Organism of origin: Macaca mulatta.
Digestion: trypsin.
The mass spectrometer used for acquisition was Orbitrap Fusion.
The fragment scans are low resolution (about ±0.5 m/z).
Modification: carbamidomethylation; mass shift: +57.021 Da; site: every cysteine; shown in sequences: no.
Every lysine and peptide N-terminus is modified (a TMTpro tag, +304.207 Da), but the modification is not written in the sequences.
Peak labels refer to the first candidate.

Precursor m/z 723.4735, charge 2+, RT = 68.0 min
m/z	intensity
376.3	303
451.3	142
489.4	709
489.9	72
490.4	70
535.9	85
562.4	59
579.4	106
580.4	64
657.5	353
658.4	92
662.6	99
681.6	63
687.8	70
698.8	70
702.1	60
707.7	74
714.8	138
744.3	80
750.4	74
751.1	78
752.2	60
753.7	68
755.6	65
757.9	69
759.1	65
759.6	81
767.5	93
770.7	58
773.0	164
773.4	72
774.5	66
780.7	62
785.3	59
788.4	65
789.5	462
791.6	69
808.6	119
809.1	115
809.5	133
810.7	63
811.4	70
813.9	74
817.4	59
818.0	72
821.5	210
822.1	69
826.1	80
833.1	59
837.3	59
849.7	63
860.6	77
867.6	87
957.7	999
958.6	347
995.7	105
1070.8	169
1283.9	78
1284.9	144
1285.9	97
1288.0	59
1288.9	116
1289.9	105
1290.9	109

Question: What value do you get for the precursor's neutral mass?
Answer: 1444.932 Da, which is the difference m/z − 1.00728 multiplied by 2.

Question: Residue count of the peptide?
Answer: It contains 8 residues.

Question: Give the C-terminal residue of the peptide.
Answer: Lysine, written K.

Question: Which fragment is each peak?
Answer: y1 (451.3) | y2 (579.4) | y4 (789.5) | y5 (860.6) | y6 (957.7) | y7 (1070.8) | y7 2+ (535.9) | b1 (376.3) | b2 (489.4) | b4 (657.5) | b6 (867.6) | b7 (995.7) | y2-NH3 (562.4) | b6-H2O (849.7) | parent-H2O 2+ (714.8) | b4 isotope (658.4) | y6 isotope (958.6)

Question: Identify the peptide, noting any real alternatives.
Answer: ALPAPIQK
ID confidence: 99%
Runners-up: none found